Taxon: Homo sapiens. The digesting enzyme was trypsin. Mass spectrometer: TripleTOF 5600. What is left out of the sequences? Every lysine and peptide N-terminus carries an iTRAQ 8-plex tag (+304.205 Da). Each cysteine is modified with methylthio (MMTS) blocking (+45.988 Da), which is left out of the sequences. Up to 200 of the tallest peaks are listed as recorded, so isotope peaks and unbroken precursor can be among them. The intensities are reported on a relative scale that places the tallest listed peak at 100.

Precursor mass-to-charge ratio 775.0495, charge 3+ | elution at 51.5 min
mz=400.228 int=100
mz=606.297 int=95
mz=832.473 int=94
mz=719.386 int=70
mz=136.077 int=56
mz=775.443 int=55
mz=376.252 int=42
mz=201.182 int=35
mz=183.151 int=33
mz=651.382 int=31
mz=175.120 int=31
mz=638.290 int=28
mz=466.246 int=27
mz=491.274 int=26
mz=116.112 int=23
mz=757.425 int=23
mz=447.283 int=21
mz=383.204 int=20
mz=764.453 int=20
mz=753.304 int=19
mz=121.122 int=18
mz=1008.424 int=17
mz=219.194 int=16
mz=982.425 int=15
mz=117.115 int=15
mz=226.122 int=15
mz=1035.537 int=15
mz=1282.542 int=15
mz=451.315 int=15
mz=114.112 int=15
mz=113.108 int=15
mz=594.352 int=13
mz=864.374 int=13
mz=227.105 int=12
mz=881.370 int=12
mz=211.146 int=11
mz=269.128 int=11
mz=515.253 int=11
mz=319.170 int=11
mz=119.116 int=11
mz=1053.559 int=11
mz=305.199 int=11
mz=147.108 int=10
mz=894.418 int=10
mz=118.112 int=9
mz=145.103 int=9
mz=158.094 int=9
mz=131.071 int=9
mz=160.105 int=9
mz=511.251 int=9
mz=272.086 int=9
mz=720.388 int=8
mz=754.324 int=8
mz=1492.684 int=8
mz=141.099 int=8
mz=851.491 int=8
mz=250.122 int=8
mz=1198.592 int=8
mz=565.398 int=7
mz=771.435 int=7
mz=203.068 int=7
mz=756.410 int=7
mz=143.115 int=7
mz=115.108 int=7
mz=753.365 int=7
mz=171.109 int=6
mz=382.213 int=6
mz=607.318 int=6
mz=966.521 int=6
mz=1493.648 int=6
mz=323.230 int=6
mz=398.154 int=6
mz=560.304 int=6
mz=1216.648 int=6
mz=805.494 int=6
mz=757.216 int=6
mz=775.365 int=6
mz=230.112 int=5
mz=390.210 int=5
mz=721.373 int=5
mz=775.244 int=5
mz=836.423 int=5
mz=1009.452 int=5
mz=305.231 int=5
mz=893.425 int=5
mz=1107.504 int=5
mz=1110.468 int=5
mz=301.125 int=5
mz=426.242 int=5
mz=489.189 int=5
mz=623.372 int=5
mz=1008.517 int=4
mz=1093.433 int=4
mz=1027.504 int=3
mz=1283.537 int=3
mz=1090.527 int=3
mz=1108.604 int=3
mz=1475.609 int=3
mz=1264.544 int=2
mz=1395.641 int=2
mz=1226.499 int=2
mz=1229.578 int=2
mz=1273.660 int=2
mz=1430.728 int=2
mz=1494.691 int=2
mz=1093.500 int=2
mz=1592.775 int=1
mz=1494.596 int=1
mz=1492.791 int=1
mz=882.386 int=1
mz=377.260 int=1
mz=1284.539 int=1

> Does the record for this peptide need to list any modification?
No, nothing to report.

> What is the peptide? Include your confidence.
AAFGISDSYVDGSSFDPQR - 90%

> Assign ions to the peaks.
y3+ = 400.228; Y immonium = 136.077; b1+ = 376.252; b4+ = 651.382; y1+ = 175.120; reporter = 116.112; b2+ = 447.283; y3-NH3+ = 383.204; b5+ = 764.453; reporter = 121.122; y9+ = 1008.424; reporter = 117.115; b8-H2O+ = 1035.537; reporter = 114.112; reporter = 113.108; b3+ = 594.352; y4+ = 515.253; reporter = 119.116; b8+ = 1053.559; reporter = 118.112; y1-NH3+ = 158.094; b6+ = 851.491; b9-H2O+ = 1198.592; reporter = 115.108; b7+ = 966.521; y8+ = 893.425; y10+ = 1107.504; b11+ = 1430.728
Likely co-fragmented peptide: ADDLLPLGDQTQDGDFGSR/3 at m/z 775.38, with y3+ = 319.170; b2+ = 491.274; y6+ = 638.290; b4+ = 719.386; b5+ = 832.473; y8+ = 881.370; y9+ = 982.425